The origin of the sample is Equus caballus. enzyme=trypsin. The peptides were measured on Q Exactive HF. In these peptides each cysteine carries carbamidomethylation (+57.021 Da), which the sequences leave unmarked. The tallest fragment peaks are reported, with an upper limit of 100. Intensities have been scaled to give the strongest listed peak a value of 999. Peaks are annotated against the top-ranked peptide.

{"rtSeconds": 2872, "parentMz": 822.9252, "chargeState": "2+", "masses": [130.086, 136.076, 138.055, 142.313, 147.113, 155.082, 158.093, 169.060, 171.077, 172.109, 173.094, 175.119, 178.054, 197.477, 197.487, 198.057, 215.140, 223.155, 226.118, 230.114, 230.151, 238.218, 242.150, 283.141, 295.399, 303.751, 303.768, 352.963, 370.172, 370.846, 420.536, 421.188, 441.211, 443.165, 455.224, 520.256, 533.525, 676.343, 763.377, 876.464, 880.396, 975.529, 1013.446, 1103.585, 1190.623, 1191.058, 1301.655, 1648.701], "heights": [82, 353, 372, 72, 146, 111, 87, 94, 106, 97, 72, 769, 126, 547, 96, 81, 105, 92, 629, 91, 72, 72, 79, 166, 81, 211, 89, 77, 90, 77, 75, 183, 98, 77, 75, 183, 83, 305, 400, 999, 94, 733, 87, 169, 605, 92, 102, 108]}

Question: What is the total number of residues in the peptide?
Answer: It contains 16 residues.

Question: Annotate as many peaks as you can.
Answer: 175.12 -> y1 +R; 421.19 -> y3 +MD; 520.26 -> y4 +V; 676.34 -> y6 +GV; 763.38 -> y7 +S; 876.46 -> y8 +L; 975.53 -> y9 +V; 1103.59 -> y10 +Q; 1190.62 -> y11 +S; 173.09 -> b2 +TA; 230.11 -> b3 +G; 455.22 -> b5 +PQ; 158.09 -> y1-17; 1301.66 -> y12-17; 155.08 -> b2-18; 226.12 -> int PQ; 283.14 -> int GPQ; 370.17 -> int GPQS; 441.21 -> int PQSQ

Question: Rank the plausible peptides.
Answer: TAGPQSQVLSGVVMDR
Reliability: confident, 99%